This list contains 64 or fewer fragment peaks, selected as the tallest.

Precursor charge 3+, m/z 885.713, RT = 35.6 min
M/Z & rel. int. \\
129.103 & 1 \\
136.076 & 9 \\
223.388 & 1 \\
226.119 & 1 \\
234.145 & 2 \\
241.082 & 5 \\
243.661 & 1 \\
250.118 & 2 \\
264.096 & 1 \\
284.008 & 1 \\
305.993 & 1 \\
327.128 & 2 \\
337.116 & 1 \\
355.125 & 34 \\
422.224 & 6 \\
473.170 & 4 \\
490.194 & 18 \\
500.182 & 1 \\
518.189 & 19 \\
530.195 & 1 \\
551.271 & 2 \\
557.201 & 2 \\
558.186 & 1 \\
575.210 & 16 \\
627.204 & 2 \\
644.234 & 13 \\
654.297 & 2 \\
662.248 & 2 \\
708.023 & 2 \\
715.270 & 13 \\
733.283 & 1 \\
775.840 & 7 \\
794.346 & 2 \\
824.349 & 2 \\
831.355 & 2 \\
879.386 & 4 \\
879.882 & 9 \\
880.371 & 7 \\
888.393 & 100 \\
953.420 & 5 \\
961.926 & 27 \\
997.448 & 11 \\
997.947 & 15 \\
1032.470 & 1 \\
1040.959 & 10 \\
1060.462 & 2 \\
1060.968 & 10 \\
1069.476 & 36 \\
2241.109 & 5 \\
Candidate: (-17.03)-QENYGSAFPQGGENRNENEESTSK, 99%
Chemical formula: C108H159N33O46 | Theoretical neutral mass: 2654.1117 Da | Protein match: Zinc finger protein with KRAB and SCAN domains 1 (ZKSCAN1, P17029) | Position in protein: 257-280 | Observed mass: 2654.117 Da | Residues whose order the peaks leave open: Q1-E2, P9-Q10, G11-E13, N14-E17, N18-E19, S21-T22, S23-K24
Annotation: 129.10 y1-H2O, 136.08 Y immonium, 226.12 internal PQ, 234.15 y2, 241.08 b2, 327.13 a3, 337.12 b3-H2O, 355.13 b3, 422.22 y4, 490.19 a4, 500.18 b4-H2O, 518.19 b4, 551.27 y5, 557.20 b5-H2O, 558.19 b5-NH3, 575.21 b5, 644.23 b6-H2O, 654.30 y11²⁺, 662.25 b6, 715.27 b7-H2O, 733.28 b7, 775.84 y14²⁺, 794.35 y7, 831.36 y15-NH3²⁺, 879.39 y16-H2O²⁺, 879.88 y16-NH3²⁺, 888.39 y16²⁺, 953.42 y17-NH3²⁺, 961.93 y17²⁺, 997.45 y18²⁺, 997.95 y18²⁺ iso1, 1040.96 y19²⁺, 1060.46 y20-H2O²⁺, 1060.97 y20-NH3²⁺, 1069.48 y20²⁺

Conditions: Biological source: Homo sapiens. Digestion was done with trypsin. Ion dissociation was performed by HCD.